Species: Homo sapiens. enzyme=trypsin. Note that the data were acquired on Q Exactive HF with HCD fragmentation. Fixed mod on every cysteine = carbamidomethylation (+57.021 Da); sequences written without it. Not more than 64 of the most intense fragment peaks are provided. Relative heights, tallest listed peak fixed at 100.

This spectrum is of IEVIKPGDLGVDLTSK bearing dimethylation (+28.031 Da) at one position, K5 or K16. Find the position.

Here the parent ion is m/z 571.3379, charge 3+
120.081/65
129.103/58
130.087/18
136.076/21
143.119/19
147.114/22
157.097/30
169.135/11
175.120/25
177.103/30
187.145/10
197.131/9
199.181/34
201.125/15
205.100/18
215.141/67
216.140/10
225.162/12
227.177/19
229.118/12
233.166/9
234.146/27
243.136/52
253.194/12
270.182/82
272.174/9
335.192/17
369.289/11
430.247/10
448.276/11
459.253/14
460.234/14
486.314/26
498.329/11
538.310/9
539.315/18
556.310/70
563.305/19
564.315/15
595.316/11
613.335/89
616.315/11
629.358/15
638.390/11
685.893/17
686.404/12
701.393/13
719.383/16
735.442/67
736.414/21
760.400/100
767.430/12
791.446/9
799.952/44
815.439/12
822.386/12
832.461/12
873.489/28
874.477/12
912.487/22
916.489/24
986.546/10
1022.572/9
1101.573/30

For y1 at 147.114, y2 at 234.146 and y11 at 1101.573, K5 gives a match and placement on K16 gives none. The peptide is IEVIK[Dimethyl]PGDLGVDLTSK; the site is K5.

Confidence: very likely, 90%
Labelled peaks:
y1-H2O 129.10
y1-NH3 130.09
y1 147.11
a2 215.14
y2 234.15
b2 243.14
internal LGV 270.18
y3 335.19
internal VIK[Dimethyl] 369.29
y4 448.28
internal EVIK[Dimethyl] 498.33
y5 563.31
y12 2+ 629.36
y13 2+ 685.89
y7-H2O 701.39
y7 719.38
y14 2+ 735.44
y15-NH3 2+ 791.45
y15 2+ 799.95
y8-NH3 815.44
y11 1101.57